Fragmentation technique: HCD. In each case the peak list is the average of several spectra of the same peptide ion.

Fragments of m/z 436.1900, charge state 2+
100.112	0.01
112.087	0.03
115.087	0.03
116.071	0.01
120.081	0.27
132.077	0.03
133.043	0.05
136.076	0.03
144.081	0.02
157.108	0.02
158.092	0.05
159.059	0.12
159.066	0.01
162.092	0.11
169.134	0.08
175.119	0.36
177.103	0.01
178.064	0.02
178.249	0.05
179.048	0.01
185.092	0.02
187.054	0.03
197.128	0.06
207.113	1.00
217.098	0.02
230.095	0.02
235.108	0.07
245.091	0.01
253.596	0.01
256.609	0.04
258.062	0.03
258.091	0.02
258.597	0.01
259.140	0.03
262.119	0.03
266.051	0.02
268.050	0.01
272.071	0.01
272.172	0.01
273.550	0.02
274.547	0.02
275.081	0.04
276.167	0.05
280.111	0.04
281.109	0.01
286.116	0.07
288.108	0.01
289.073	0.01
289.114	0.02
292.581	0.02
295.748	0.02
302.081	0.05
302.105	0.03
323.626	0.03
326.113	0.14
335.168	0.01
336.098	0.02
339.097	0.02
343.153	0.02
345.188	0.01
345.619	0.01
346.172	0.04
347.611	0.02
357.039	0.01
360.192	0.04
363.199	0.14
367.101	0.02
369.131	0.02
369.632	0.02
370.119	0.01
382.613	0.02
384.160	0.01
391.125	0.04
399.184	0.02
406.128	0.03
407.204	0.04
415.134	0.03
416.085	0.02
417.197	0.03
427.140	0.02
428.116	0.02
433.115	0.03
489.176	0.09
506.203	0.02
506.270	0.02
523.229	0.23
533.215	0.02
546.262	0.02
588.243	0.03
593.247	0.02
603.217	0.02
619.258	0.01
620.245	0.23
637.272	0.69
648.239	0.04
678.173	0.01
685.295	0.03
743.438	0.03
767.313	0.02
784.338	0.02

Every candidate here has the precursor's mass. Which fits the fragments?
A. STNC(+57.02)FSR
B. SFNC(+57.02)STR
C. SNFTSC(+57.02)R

B; SFNC(+57.02)STR.

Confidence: 99%
Peak assignments:
R-NH3 immonium: 112.087
F immonium: 120.081
C(cam) immonium: 133.043
y1-H2O: 157.108
y1-NH3: 158.092
y1: 175.119
a2: 207.113
b2-H2O: 217.098
b2: 235.108
y2-NH3: 259.140
y4++: 262.119
internal NC(+57.02): 275.081
y2: 276.167
y3-H2O: 345.188
y3-NH3: 346.172
y3: 363.199
y6-NH3++: 384.160
y4-NH3: 506.203
y4: 523.229
y5-H2O: 619.258
y5-NH3: 620.245
y5: 637.272
y6-NH3: 767.313
y6: 784.338